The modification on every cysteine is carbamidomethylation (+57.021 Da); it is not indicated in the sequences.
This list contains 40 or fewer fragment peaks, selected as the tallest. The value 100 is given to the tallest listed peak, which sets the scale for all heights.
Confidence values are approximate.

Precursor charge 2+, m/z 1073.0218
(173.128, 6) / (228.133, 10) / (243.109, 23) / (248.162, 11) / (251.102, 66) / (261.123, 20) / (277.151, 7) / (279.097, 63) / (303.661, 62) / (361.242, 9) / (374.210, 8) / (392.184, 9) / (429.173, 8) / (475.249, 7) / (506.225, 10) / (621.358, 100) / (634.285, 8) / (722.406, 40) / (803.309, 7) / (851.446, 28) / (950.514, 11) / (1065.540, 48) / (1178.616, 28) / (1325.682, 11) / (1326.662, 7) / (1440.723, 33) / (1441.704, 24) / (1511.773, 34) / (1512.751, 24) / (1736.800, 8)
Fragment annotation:
248.162 → y2
361.242 → y3
621.358 → y5
722.406 → y6
851.446 → y7
950.514 → y8
1065.540 → y9
1178.616 → y10
1325.682 → y11
1440.723 → y12
1511.773 → y13
279.097 → b2
392.184 → b3
506.225 → b4
634.285 → b5
803.309 → b7-NH3
251.102 → a2
228.133 → int(LN)
243.109 → int(NQ)
261.123 → int(PY)
429.173 → int(NQAD)
Ranking:
  DYLNQADFIDVETPYLTK (prob. 99%)
PTMs: none | Elemental formula: C98H145N21O33 | Theoretical neutral mass: 2144.0314 Da | Mass error: -1.1 ppm | Protein match: Aspartate--tRNA(Asp/Asn) ligase (aspS1, Q8DSG3) | Order not fixed by the main ion series: D1-Y2, P14-Y15, T17-K18

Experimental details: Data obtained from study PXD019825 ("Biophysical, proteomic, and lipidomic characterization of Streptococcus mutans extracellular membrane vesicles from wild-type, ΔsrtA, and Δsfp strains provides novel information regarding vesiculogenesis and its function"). Sample from Streptococcus mutans serotype C. Streptococcus mutans wild type and deletion mutants of sortase A and the 4'-phosphopantetheinyl transferase Sfp were compared. These runs are the proteomes of cytoplasmic membrane preparations from each strain. The design tests how the gene deletions change the membrane proteome. Protease used: trypsin. The spectra were recorded on Q Exactive HF.